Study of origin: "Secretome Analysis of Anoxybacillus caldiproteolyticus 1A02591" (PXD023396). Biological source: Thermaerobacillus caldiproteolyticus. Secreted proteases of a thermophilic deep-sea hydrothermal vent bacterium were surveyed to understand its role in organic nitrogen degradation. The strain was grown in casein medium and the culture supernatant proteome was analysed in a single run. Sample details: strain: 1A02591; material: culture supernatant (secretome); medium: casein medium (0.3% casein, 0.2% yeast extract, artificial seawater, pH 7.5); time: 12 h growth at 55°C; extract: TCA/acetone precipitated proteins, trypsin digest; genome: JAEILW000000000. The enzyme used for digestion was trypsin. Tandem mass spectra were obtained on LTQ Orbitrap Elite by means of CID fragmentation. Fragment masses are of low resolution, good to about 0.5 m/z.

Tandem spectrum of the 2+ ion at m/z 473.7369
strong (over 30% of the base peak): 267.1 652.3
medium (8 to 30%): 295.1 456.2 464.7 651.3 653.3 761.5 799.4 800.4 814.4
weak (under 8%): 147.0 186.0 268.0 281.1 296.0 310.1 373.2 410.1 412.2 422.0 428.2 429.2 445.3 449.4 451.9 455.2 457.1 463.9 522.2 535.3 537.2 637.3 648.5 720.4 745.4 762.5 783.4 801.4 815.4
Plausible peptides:
  FFDNIYK (very strong)
Modifications: none; Molecular formula: C47H63N9O12; Calculated mass: 945.4596 Da; Mass error: -0.4 ppm; Backbone bonds with an ion: 5 of 6; Species: Thermaerobacillus caldiproteolyticus; Order not fixed by the main ion series: N4-I5
Explained peaks: 652.3 y(5), 267.1 a(2), 464.7 prec-H2O 2+, 653.3 y(5) M+1, 295.1 b(2), 799.4 y(6), 310.1 y(2), 537.2 y(4), 783.4 b(6)-NH3, 637.3 b(5), 147.0 y(1), 410.1 b(3)